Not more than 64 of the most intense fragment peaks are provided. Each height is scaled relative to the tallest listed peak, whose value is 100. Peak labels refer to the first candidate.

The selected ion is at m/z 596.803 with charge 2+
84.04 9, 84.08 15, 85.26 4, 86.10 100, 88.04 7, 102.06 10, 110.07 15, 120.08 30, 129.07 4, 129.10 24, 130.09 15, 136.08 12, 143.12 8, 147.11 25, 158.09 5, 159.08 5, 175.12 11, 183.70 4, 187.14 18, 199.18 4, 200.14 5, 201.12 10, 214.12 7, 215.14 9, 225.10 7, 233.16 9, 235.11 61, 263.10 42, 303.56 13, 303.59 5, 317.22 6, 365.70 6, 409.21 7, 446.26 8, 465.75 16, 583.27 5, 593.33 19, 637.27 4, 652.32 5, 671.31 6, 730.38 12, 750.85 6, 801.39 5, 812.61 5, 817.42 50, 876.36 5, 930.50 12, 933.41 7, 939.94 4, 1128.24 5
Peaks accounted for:
imm. L/I: 86.10
a2: 235.11
y7: 817.42
b2: 263.10
imm. F: 120.08
y1: 147.11
y1-H2O: 129.10
y5: 593.33
y8++: 465.75
imm. K-NH3: 84.08
imm. H: 110.07
y1-NH3: 130.09
y8: 930.50
y6: 730.38
imm. E: 102.06
int. IS: 201.12
imm. E-H2O: 84.04
y4: 446.26
y7++: 409.21
b8: 933.41
int. SH: 225.10
a1: 88.04
y6++: 365.70
y3: 317.22
Candidate: DFISHFEGLK (almost certain)
PTMs: none
Elemental formula: C56H81N13O16
Backbone bonds with an ion: 8 of 9
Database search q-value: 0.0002
Neutral mass: 1191.591 Da

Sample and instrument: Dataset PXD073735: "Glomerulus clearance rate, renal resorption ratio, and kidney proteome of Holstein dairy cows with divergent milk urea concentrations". Sample source (organism): Bos taurus. Sample details: strain: German Holstein; material: kidney cortex and medulla; medium: total mixed ration, 15% crude protein. Enzymatic digestion was performed using trypsin. What were the spectra measured on? Q Exactive HF.